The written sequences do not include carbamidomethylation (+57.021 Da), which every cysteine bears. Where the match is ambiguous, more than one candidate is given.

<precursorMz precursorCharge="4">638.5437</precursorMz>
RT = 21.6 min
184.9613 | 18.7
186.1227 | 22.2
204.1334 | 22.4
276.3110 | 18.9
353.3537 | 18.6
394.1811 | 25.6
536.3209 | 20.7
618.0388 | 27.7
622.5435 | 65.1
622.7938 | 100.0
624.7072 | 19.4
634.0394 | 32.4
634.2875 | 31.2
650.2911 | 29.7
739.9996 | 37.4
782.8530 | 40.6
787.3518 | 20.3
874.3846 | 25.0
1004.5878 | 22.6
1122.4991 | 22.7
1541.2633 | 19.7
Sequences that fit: {"RYNREM[+15.9949]QGGPASGSGLSHNSGGMGK": 0.60}
Precursor neutral mass: 2550.146 Da
Annotated peaks:
| m/z | ion |
|---|---|
| 204.1334 | y2+ |
| 650.2911 | y7+ |
| 787.3518 | y8+ |
| 394.1811 | y8++ |
| 874.3846 | y9+ |
| 782.8530 | b15++ |
| 186.1227 | y2-H2O+ |
| 622.5435 | p-CH4SO++++ |
| 634.0394 | p-H2O++++ |
| 634.2875 | p-NH3++++ |
| 622.7938 | p-CH4SO++++ iso1 |

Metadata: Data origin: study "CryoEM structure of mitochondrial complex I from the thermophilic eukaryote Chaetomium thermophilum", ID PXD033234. The sample under study is from Thermochaetoides thermophila. Recorded for this sample: material: purified mitochondrial complex I. Enzyme: trypsin. Note that the data were acquired on Orbitrap Fusion Lumos with HCD fragmentation.